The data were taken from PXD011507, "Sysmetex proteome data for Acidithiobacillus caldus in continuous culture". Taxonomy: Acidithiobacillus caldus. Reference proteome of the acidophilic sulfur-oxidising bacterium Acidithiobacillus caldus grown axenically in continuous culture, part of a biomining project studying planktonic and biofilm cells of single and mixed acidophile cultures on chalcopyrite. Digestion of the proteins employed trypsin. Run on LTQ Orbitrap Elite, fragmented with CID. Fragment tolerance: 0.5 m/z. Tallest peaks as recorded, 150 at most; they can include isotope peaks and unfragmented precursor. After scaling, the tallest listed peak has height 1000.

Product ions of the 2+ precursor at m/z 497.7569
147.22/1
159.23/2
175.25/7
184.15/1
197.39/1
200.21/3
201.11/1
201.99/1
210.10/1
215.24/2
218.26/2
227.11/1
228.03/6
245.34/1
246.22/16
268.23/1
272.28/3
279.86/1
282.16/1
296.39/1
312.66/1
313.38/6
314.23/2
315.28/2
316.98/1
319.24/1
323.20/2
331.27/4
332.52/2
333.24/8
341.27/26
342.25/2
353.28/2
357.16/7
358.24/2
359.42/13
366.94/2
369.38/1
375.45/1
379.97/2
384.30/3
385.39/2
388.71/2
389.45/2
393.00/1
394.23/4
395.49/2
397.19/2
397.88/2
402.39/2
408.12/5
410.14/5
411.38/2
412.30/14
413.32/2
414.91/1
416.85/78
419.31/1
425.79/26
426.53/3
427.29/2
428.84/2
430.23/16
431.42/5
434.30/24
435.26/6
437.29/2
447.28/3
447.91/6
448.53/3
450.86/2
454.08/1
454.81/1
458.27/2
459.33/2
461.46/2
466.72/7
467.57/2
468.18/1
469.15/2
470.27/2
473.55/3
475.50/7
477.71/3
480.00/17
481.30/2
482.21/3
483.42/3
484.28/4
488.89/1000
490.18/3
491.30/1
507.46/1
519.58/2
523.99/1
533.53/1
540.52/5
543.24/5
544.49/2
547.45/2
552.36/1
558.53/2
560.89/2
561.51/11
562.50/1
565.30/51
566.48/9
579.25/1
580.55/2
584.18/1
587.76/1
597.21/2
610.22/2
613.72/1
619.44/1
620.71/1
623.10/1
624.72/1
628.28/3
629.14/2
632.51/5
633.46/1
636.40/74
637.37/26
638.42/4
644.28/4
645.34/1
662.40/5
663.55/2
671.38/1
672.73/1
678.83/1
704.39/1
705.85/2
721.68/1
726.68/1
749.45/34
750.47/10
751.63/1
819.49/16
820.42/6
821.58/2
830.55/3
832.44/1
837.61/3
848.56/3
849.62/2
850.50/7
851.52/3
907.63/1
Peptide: SGTLAMTWK - near certain, 99%
Formula: C44H71N11O13S
Error: +3.9 ppm
Cleavages seen: 5 of 8
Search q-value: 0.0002
Measured neutral mass: 993.499 Da
Stretches of unproven order: S1-G2, T7-K9
Peak assignments: 341.27 = b4-H2O | 416.85 = y7-H2O++ | 425.79 = y7++ | 434.30 = y3 | 435.26 = y3 M+1 | 488.89 = precursor-H2O++ | 565.30 = y4 | 566.48 = y4 M+1 | 636.40 = y5 | 637.37 = y5 M+1 | 749.45 = y6 | 750.47 = y6 M+1